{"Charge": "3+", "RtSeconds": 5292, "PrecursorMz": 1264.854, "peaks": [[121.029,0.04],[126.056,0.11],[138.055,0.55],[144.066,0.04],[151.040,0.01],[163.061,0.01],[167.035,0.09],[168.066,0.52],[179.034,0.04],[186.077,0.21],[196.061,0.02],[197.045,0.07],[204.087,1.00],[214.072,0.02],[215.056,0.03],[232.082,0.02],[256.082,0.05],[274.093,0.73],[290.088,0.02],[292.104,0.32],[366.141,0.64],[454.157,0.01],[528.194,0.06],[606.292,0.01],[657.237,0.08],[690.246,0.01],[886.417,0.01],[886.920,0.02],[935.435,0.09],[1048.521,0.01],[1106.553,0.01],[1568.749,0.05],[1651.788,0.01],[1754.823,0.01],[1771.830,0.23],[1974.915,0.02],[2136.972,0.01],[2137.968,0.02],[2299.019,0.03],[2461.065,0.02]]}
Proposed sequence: AFNSTLPTMAQMEK plus an N-glycan near 2223 Da; its composition is open, taking the precursor as the M+1 isotope peak (0.90)
Precursor neutral mass: 3791.540 Da
Annotation:
138.06 ox HexNAc fragment
144.07 ox HexNAc fragment
168.07 ox HexNAc-2H2O
186.08 ox HexNAc-H2O
204.09 ox HexNAc
366.14 ox HexHexNAc
528.19 ox Hex2HexNAc
606.29 y(5)
886.42 Y1²⁺
886.92 Y1²⁺+i
935.44 y(8)
1048.52 y(9)
1568.75 Y0
1771.83 Y1
1974.92 Y2
2136.97 Y3
2137.97 Y3+i
2299.02 Y4
2461.07 Y5

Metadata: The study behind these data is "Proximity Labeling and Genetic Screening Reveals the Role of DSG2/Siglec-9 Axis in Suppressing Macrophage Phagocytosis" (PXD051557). This sample is of Homo sapiens origin. Cleavage enzyme: trypsin. The instrument was Q Exactive, and the fragmentation method was HCD.